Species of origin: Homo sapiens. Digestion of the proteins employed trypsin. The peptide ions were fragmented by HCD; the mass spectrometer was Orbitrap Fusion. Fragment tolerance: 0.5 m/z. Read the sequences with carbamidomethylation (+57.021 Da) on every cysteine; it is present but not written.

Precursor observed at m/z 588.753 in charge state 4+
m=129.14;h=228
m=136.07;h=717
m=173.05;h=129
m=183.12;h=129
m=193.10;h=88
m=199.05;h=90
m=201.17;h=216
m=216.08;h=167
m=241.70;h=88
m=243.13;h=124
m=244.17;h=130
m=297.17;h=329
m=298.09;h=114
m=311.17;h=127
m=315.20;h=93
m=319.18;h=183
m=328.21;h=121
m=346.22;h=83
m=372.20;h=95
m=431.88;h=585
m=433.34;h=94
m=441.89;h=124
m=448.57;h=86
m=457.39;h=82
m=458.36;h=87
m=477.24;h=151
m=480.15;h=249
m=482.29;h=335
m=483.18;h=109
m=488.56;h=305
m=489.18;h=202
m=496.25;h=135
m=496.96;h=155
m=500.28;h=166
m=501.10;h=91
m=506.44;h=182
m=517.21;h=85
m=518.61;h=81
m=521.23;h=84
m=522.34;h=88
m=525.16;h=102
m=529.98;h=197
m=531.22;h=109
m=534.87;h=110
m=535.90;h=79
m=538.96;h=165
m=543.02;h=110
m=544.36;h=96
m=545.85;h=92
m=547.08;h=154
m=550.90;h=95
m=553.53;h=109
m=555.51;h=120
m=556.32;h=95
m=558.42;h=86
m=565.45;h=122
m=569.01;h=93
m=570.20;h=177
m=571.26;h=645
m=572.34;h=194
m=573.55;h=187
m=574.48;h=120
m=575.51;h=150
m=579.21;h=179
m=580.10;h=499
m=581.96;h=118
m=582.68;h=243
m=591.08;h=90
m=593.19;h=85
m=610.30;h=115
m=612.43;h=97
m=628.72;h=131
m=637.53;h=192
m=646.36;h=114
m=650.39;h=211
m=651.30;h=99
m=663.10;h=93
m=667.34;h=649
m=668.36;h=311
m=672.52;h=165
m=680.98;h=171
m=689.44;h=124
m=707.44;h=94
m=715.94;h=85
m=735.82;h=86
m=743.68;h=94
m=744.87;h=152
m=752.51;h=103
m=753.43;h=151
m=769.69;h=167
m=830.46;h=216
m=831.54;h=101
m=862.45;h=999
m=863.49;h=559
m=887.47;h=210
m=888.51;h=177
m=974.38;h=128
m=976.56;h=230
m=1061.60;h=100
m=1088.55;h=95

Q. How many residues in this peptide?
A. 23 residues long.

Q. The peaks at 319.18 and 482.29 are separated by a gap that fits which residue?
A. A gap of 163.11 fits tyrosine (Y), residue mass 163.06.

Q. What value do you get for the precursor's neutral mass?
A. In daltons, 2350.983, from (m/z − 1.00728) × 4.

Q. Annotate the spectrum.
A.
| m/z | ion |
|---|---|
| 319.18 | y3 +GSR |
| 482.29 | y4 +Y |
| 610.30 | y5 +Q |
| 667.34 | y6 +G |
| 830.46 | y7 +Y |
| 887.47 | y8 +G |
| 974.38 | y9 +S |
| 1061.60 | y10 +S |
| 216.08 | b2 +QS |
| 538.96 | b11(2+) |
| 646.36 | b13(2+) +SQ |
| 244.17 | y2-H2O |
| 136.07 | immonium Y |
| 483.18 | y4 iso1 |
| 668.36 | y6 iso1 |
| 831.54 | y7 iso1 |

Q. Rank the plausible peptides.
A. QSSYGQHGSGSSQSSGYGQYGSR (confidence 99%)